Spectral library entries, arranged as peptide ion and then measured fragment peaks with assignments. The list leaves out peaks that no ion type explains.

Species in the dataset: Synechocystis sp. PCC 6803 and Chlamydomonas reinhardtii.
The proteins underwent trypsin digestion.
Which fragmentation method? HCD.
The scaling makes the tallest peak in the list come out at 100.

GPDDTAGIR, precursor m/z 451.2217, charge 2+
    127.087|67 [a2+]
    155.081|25 [b2+]
    158.092|3 [y1-NH3+]
    175.119|16 [y1+]
    185.092|6 [int PD-CO]
    213.087|14 [int PD]
    230.113|3 [int TAG]
    252.097|4 [b3-H2O+]
    270.108|18 [b3+]
    328.113|8 [int PDD]
    328.197|5 [y3-NH3+]
    345.224|14 [y3+]
    385.135|9 [b4+]
    399.234|3 [y4-NH3+]
    413.705|7 [y8-H2O++]
    416.261|23 [y4+]
    422.711|21 [y8++]
    442.216|3 [prec-H2O++]
    517.309|42 [y5+]
    614.323|3 [y6-H2O+]
    632.334|41 [y6+]
    729.350|16 [y7-H2O+]
    747.361|100 [y7+]
Estimated confidence: 0.99

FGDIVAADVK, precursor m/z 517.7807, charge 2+
    120.081|100 [imm F]
    130.087|13 [y1-NH3+]
    177.102|12 [a2+]
    246.181|24 [y2+]
    258.107|13 [int AAD]
    320.124|31 [b3+]
    432.244|12 [y4+]
    503.282|29 [y5+]
    602.350|25 [y6+]
    830.469|11 [y8+]
    887.482|26 [y9+]
Estimated confidence: 0.99

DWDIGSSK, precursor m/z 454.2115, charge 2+
    129.102|34 [y1-H2O+]
    234.144|24 [y2+]
    274.119|99 [a2+]
    378.198|61 [y4+]
    491.282|40 [y5+]
    606.307|100 [y6+]
Estimated confidence: 0.99